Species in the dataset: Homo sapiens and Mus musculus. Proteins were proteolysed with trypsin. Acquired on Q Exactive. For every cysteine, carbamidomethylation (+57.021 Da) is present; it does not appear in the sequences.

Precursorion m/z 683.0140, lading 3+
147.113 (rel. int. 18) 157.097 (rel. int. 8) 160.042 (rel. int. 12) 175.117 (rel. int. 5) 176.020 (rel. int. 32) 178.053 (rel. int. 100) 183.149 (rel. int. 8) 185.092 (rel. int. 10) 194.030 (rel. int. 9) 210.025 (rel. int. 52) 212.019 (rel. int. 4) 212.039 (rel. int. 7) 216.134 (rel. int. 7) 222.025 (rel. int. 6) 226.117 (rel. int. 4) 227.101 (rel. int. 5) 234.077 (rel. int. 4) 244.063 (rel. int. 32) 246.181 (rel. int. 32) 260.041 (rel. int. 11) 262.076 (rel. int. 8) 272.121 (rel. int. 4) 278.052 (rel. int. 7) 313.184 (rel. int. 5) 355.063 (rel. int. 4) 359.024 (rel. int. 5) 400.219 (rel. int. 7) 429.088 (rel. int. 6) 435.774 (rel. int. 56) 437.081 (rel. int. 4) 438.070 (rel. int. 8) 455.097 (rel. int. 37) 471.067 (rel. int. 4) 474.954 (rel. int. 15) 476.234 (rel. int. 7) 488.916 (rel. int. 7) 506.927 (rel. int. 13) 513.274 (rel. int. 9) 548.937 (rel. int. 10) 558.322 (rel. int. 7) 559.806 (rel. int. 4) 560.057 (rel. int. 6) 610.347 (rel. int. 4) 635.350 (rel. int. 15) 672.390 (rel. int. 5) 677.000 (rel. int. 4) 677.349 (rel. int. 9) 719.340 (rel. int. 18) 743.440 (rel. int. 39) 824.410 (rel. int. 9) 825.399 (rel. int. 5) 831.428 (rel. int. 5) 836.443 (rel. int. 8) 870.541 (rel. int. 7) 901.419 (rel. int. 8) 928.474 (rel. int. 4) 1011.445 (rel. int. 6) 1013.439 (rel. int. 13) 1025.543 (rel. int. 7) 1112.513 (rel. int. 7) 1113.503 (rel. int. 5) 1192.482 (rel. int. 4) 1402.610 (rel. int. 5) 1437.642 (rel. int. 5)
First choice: SPSKPLPEVTDEYKN(+0.98)DVK [0.95]
PTMs: deamidation on N15
Molecular formula: C90H143N21O33
Calculated monoisotopic mass: 2046.0157 Da
Precursor mass error: +2.2 ppm
Share of listed intensity explained: 21%
Bonds covered: 10 of 17
Protein match: Lupus La protein (SSB, P05455)
Precursor neutral mass: 2046.020 Da
Fragment matches:
147.113  y1+ +K
246.181  y2+ +V
476.234  y4+ +N(+0.98)D
1011.445  y8+
1112.513  y9+ +T
719.340  y12++ +PEV
824.410  y14++ +PL
185.092  b2+ +SP
272.121  b3+ +S
400.219  b4+ +K
610.347  b6+ +PL
836.443  b8+ +PE
901.419  b16++
157.097  a2+
677.000  parent-H2O+++
677.349  parent-NH3+++
313.184  int. PSK